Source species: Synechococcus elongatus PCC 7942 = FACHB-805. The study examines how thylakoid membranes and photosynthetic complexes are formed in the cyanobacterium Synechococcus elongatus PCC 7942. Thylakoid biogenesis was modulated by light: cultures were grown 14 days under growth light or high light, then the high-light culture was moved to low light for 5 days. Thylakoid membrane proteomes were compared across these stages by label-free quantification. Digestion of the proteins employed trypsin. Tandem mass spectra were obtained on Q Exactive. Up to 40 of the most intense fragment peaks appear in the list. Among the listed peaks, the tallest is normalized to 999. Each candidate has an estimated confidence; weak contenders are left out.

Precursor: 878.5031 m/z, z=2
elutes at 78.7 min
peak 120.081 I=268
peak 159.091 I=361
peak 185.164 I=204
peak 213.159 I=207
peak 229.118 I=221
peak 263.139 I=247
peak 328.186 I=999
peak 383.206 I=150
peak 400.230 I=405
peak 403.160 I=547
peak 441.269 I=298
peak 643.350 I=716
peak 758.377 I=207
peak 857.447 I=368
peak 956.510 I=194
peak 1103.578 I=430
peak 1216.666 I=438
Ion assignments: 400.230 y(4), 643.350 y(7), 758.377 y(8), 857.447 y(9), 956.510 y(10), 1103.578 y(11), 1216.666 y(12), 213.159 b(2), 328.186 b(3), 441.269 b(4), 383.206 y(4)-NH3, 185.164 a(2), 229.118 internal DL, 120.081 imm(F)
Possible identities:
1. IVDLVLFVVDGSVPAGR | 99%
Mods: none | Error: -0.8 ppm | Backbone bonds with an ion: 10 of 16 | Protein's organism: Synechococcus elongatus | Neutral mass: 1754.992 Da